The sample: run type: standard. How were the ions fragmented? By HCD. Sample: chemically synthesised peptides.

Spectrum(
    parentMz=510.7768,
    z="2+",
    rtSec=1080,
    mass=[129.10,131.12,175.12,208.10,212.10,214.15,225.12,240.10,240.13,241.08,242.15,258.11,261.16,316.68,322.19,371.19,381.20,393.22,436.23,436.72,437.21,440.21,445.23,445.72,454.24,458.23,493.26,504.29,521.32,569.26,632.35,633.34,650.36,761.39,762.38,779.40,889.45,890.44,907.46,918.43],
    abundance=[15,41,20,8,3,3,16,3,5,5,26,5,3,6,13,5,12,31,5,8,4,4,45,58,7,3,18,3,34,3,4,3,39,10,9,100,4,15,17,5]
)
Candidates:
1. LQEEKAFR, probability 0.99
Molecular formula: C45H73N13O14; Bond coverage: 7 of 7; Order not fixed by the main ion series: none
Labelled peaks: y1 at 175.12, a2 at 214.15, b2-17 at 225.12, int(QE-18) at 240.10, b2 at 242.15, int(QE) at 258.11, y4(2+) at 261.16, y5-18(2+) at 316.68, y2 at 322.19, b3 at 371.19, y6-18(2+) at 381.20, y3 at 393.22, y7-18(2+) at 445.23, y7-17(2+) at 445.72, y7(2+) at 454.24, int(EEKA) at 458.23, y4-17 at 504.29, y4 at 521.32, y5-18 at 632.35, y5-17 at 633.34, y5 at 650.36, y6-18 at 761.39, y6-17 at 762.38, y6 at 779.40, y7-18 at 889.45, y7-17 at 890.44, y7 at 907.46